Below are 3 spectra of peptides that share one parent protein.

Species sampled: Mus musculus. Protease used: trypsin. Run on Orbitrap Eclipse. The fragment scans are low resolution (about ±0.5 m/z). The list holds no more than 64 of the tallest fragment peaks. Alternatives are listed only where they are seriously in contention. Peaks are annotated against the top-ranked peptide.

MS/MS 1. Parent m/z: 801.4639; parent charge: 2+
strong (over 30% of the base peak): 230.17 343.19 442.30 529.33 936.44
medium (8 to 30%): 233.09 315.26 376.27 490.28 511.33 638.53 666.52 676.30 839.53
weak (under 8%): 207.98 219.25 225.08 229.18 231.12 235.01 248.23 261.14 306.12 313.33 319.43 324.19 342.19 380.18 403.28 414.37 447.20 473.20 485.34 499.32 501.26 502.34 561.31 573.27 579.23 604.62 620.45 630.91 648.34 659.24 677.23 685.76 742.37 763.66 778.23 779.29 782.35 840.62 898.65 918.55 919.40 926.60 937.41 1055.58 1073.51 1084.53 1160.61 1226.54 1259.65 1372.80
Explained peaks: a1 at 315.26, b1 at 343.19, y1 at 376.27, a2 at 414.37, b2 at 442.30, y2-NH3 at 473.20, y2 at 490.28, a3 at 501.26, b3-H2O at 511.33, b3 at 529.33, b4-H2O at 648.34, b4 at 666.52, y3 at 676.30, y3 M+1 at 677.23, y4 at 839.53, y4 M+1 at 840.62, y5-NH3 at 919.40, b6 at 926.60, y5 at 936.44, y5 M+1 at 937.41, a7 at 1084.53, y8 at 1259.65
Possible identities:
#1 [TMT6plex]-IVSHPYWNK[TMT6plex] | 99%

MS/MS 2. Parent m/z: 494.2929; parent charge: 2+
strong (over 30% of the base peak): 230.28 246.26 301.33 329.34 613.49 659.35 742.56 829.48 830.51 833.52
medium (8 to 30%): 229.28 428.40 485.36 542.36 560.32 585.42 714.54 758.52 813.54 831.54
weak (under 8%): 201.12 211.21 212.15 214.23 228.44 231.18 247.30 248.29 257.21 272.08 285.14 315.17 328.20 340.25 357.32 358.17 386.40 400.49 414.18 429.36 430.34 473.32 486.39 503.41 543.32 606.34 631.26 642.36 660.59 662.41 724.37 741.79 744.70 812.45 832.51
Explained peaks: y2-NH3 at 229.28, y2 at 246.26, a1 at 301.33, b1 at 329.34, y3-H2O at 357.32, y3-NH3 at 358.17, a2 at 400.49, b2 at 428.40, y5 at 503.41, b4 or y6-H2O at 542.36, y6 at 560.32, a5 at 585.42, b5 at 613.49, y7-NH3 at 642.36, y7 at 659.35, a6 at 714.54, b6 at 742.56, b7 at 813.54
Possible identities:
#1 [TMT6plex]-VVGGAEAR | 99%

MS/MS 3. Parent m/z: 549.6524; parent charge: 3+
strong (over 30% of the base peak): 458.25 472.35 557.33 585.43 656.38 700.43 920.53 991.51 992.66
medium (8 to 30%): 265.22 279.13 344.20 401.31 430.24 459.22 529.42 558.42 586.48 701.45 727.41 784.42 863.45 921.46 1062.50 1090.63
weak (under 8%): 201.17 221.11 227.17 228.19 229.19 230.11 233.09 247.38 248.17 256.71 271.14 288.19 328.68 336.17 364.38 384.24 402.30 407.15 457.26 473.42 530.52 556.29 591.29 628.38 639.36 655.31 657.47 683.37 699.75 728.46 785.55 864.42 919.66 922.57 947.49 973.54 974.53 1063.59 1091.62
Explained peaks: y3(2+) at 201.17, y2-NH3 at 271.14, b3(2+) at 279.13, y2 at 288.19, b1 at 344.20, y3 at 401.31, y3 M+1 at 402.30, a2 at 430.24, b2 at 458.25, b2 M+1 at 459.22, y4 at 472.35, y4 M+1 at 473.42, a3 at 529.42, b3 at 557.33, b3 M+1 at 558.42, y5 at 585.43, y5 M+1 at 586.48, a4 at 628.38, b4 at 656.38, b4 M+1 at 657.47, y6 at 700.43, y6 M+1 at 701.45, b5 at 727.41, b5 M+1 at 728.46, b6 at 784.42, b6 M+1 at 785.55, y7 at 863.45, y7 M+1 at 864.42, y8 at 920.53, y8 M+1 at 921.46, b7 at 947.49, y9 at 991.51, y9 M+1 at 992.66, b8 at 1062.50, b8 M+1 at 1063.59, y10 at 1090.63, y10 M+1 at 1091.62
Possible identities:
#1 [TMT6plex]-NNVVAGYDIALLR | 99%

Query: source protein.
Chymotrypsin-like elastase family member 1 (Cela1, Q91X79).

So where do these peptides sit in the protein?
VVGGAEAR (27-34), IVSHPYWNK (103-111), NNVVAGYDIALLR (112-124).

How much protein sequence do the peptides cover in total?
Coverage by residue: 30 of 266 (11%).